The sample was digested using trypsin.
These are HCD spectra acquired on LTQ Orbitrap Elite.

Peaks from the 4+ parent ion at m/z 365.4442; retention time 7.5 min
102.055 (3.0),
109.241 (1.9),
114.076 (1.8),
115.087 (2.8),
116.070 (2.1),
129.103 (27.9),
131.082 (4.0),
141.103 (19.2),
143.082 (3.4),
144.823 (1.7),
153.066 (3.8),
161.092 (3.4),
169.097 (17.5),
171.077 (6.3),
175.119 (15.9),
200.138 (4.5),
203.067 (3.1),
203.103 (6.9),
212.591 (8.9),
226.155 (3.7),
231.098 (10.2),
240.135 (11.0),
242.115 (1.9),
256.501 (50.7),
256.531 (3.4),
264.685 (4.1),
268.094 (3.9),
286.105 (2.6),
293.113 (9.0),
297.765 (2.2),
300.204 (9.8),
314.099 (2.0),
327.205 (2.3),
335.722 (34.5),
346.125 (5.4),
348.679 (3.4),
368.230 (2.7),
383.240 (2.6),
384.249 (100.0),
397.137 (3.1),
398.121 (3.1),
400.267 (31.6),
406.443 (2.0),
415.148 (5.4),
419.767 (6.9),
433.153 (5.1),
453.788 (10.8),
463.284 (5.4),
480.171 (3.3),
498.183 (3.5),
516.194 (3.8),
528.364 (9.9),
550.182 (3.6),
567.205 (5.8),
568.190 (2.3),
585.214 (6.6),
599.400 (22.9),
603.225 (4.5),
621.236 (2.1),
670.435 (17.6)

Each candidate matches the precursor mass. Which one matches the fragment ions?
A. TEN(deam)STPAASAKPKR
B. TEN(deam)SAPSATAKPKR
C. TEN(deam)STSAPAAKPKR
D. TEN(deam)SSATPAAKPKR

C, which is TEN(deam)STSAPAAKPKR.

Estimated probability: 98%
Identified fragments:
| m/z | ion |
|---|---|
| 102.06 | immonium E |
| 115.09 | AA-CO internal |
| 141.10 | AP-CO internal |
| 143.08 | AA internal |
| 169.10 | AP internal |
| 175.12 | y1 |
| 200.14 | AK internal |
| 203.07 | N(deam)S internal |
| 203.10 | a2 |
| 226.16 | KP internal |
| 231.10 | b2 |
| 240.14 | APA internal |
| 256.50 | y7+++ |
| 264.69 | y4++ |
| 300.20 | y5++ |
| 327.21 | y6-NH3++ |
| 335.72 | y6++ |
| 346.13 | b3 |
| 368.23 | PAAK internal |
| 383.24 | y3-NH3 |
| 384.25 | y7++ |
| 400.27 | y3 |
| 415.15 | b4-H2O |
| 419.77 | y8++ |
| 433.15 | b4 |
| 463.28 | y9++ |
| 516.19 | b5-H2O |
| 528.36 | y4 |
| 599.40 | y5 |
| 603.23 | b6-H2O |
| 621.24 | b6 |
| 670.44 | y6 |